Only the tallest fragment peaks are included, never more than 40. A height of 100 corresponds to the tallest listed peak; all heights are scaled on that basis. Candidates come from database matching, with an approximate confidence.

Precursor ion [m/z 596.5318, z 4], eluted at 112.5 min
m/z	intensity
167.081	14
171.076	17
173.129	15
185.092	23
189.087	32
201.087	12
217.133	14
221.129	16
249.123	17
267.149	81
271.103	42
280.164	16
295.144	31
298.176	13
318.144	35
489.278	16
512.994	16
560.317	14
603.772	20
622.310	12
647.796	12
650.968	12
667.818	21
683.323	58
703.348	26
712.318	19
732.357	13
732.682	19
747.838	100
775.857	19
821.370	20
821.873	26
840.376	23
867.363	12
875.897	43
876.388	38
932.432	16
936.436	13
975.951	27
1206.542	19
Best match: STFPSLAETDKPELSHDEKHD
P(correct): 99%
Mods: none
Molecular formula: C102H155N27O39
Matched intensity: 51%
Bond coverage: 11 of 20
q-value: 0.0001
Residues whose order the peaks leave open: S1-T2, T9-D10, P12-L14, S15-K19, H20-D21
Interpreted peaks: y2 (271.103) | y7 (867.363) | y10 (1206.542) | y10^2 (603.772) | y11^2 (667.818) | y13^2 (775.857) | y14^2 (840.376) | y15^2 (875.897) | y16^2 (932.432) | y17^2 (975.951) | y17^3 (650.968) | y18^3 (683.323) | b2 (189.087) | b2-H2O (171.076) | b3-H2O (318.144) | int. PS-H2O (167.081) | int. PS (185.092) | int. AE (201.087) | int. TF-CO (221.129) | int. TF (249.123) | int. PSL-H2O (280.164) | int. PSL (298.176)

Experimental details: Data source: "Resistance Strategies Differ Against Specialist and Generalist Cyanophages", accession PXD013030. Sample details: organism: Synechococcus; treatment: cyanophage infection. The sample was digested using trypsin. The spectra come from Q Exactive, and fragmentation was by HCD.